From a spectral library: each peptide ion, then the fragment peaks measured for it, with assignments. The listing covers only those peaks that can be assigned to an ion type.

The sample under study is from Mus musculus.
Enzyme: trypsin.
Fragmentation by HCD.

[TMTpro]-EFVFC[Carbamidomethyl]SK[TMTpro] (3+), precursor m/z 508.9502
120.081 <100> = F immonium
305.215 <13> = intact tag
434.256 <9> = b1
451.320 <68> = y1
538.352 <48> = y2
581.325 <46> = b2
652.400 <11> = a3
680.393 <64> = b3
698.382 <18> = y3
827.461 <20> = b4
845.450 <8> = y4
Conf.: very strong, 99%

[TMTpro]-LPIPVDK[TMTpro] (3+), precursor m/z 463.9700
169.133 <39> = int(PV-CO)
197.128 <14> = int(PV)
305.214 <10> = intact tag
312.155 <6> = int(PVD)
381.738 <18> = y4²⁺
390.303 <8> = a1
418.299 <100> = b1
451.320 <26> = y1
515.352 <12> = b2
566.347 <70> = y2
600.441 <13> = a3
628.435 <63> = b3
665.415 <24> = y3
762.468 <28> = y4
Conf.: strong, 90%

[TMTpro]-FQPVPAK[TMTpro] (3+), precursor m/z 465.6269
120.081 <3> = F immonium
141.102 <4> = int(PA-CO)
169.097 <2> = int(PA)
305.214 <5> = intact tag
310.209 <11> = y3²⁺
424.288 <3> = a1
451.320 <21> = y1
452.283 <27> = b1
522.357 <14> = y2
552.347 <6> = a2
563.315 <2> = b2-NH3
580.341 <100> = b2
601.399 <1> = y3-H2O
619.409 <80> = y3
677.394 <2> = b3
748.468 <4> = a4
776.463 <6> = b4
Conf.: very strong, 98%